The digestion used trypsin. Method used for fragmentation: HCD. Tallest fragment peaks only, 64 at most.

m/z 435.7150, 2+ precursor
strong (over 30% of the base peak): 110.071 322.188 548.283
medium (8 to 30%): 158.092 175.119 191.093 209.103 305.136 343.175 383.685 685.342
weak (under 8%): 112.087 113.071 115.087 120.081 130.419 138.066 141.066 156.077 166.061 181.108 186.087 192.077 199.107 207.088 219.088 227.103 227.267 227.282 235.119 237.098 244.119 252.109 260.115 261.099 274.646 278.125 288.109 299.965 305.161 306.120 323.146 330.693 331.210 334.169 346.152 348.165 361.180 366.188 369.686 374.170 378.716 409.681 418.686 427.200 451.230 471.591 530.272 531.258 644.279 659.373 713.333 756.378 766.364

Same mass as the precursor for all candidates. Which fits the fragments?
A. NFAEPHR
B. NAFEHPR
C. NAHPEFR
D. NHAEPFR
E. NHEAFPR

The answer is C. b and y ions matched to peaks: 3 for A, 5 for B, 10 for C, 7 for D and 3 for E.

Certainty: almost certain, 99%
Annotated peaks: 110.071 is immonium H, 112.087 is immonium R-NH3, 120.081 is immonium F, 158.092 is a2, 175.119 is y1, 181.108 is internal AH-CO, 186.087 is b2, 199.107 is internal PE-CO, 209.103 is internal AH, 227.103 is internal PE, 235.119 is internal HP, 274.646 is y4²⁺, 305.136 is b3-H2O, 305.161 is y2-NH3, 306.120 is b3-NH3, 322.188 is y2, 323.146 is b3, 334.169 is y5-H2O²⁺, 343.175 is y5²⁺, 369.686 is y6-H2O²⁺, 374.170 is internal PEF, 427.200 is parent-NH3²⁺, 451.230 is y3, 530.272 is y4-H2O, 531.258 is y4-NH3, 548.283 is y4, 685.342 is y5, 756.378 is y6